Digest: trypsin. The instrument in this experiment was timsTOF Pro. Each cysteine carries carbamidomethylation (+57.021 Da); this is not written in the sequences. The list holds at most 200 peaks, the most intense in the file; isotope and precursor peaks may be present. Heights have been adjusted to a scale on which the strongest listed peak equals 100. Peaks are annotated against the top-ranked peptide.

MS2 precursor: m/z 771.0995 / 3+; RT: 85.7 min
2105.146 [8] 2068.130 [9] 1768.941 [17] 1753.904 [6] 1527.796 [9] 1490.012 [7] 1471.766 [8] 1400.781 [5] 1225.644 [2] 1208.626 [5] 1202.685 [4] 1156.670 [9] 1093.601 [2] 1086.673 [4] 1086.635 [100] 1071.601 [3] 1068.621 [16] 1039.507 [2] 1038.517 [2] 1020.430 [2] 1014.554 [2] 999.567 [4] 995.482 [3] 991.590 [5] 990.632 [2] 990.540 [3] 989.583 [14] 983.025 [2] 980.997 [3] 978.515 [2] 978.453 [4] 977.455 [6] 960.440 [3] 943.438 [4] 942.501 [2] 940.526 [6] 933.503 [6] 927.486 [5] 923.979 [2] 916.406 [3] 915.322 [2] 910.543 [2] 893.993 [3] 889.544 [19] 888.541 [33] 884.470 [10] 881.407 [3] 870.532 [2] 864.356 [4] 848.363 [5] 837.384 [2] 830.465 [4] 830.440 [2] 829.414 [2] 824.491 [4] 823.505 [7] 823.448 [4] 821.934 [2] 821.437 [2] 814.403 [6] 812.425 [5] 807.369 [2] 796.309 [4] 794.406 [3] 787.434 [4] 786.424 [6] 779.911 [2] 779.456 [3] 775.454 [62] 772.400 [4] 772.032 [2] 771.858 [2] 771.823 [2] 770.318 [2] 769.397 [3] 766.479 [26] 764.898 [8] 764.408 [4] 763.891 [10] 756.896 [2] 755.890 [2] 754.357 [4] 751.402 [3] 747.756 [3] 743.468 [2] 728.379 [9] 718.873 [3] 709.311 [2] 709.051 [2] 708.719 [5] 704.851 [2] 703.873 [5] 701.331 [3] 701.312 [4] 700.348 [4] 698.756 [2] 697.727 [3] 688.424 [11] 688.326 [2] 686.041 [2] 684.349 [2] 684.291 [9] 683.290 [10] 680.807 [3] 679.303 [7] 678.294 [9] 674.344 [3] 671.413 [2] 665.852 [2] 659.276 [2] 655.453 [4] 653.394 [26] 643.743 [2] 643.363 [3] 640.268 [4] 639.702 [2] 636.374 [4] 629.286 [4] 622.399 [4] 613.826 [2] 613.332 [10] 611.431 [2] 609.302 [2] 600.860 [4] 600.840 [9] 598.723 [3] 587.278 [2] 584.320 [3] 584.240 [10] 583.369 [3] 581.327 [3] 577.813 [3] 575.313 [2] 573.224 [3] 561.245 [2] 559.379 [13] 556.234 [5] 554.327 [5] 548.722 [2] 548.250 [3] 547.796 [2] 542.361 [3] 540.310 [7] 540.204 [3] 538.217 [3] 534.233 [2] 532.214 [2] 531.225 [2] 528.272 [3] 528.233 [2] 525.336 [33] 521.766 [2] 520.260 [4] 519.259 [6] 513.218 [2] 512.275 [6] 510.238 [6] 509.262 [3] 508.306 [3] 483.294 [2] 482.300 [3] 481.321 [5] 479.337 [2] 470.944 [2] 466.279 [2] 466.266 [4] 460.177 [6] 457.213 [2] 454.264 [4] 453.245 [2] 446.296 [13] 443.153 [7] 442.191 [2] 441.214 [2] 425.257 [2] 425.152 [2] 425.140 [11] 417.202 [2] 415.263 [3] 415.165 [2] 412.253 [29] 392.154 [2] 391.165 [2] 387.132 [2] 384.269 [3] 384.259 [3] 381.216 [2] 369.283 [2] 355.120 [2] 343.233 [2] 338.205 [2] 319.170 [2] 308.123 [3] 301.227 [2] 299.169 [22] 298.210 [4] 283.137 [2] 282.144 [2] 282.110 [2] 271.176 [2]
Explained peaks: 446.296 is y4, 559.379 is y5 +L, 688.424 is y6 +E, 775.454 is y7 +S, 888.541 is y8 +I, 989.583 is y9 +T, 1086.635 is y10 +P, 600.840 is y11^2 +N, 299.169 is b3 +AVQ, 412.253 is b4 +L, 525.336 is b5 +L, 653.394 is b6 +Q, 766.479 is b7 +L, 823.505 is b8 +G, 910.543 is b9 +S, 1225.644 is b12 +SNN, 870.532 is y8-18, 1068.621 is y10-18, 1471.766 is y14-17, 1527.796 is y15-18, 764.408 is y15-18^2, 821.437 is y16-17^2, 1768.941 is y17-18, 282.144 is b3-17, 508.306 is b5-17, 636.374 is b6-17, 1093.601 is b11-18, 1208.626 is b12-17, 271.176 is a3, 384.259 is a4, 483.294 is internal-QLLQ, 821.934 is y16-17^2 13C, 889.544 is y8 13C
Leading candidate: AVQLLQLGSSNNPTISELSIVK (confidence 99%)
Modifications: none; Molecular formula: C101H175N27O34; Share of listed intensity explained: 45%